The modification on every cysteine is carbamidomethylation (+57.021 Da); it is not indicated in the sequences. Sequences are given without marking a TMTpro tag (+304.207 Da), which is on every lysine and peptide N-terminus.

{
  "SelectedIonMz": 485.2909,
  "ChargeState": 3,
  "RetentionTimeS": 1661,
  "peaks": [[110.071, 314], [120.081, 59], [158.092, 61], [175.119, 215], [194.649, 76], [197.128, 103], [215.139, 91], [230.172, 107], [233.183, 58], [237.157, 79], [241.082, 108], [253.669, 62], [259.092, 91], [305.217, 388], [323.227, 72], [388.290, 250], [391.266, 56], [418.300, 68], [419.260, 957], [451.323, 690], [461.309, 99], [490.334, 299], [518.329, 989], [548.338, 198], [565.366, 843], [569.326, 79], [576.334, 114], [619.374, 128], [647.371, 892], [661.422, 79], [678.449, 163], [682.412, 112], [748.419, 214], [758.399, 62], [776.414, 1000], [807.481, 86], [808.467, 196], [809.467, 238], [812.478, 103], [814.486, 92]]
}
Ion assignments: 451.323 [y1+ +K]; 565.366 [y2+ +N]; 678.449 [y3+ +L]; 419.260 [b1+ +N]; 518.329 [b2+ +V]; 647.371 [b3+ +E]; 776.414 [b4+ +E]; 548.338 [y2-NH3+]; 661.422 [y3-NH3+]; 758.399 [b4-H2O+]; 391.266 [a1+]; 490.334 [a2+]; 619.374 [a3+]; 748.419 [a4+]; 241.082 [int EE-H2O]; 259.092 [int EE]; 305.217 [tag ion]
Peptide: NVEELNK (99%)
Mods: only the fixed ones
Formula: C51[13C]14H110N12[15N]4O20
Monoisotopic mass: 1452.8433 Da
Matched intensity: 72%

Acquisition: Sample organism: Homo sapiens. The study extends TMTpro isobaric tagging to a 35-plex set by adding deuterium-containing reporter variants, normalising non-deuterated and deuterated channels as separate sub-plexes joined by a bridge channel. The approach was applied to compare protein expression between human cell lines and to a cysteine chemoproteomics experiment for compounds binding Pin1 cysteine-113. Experimental condition: material: cells. Protein cleavage by trypsin. Precursors were fragmented using HCD.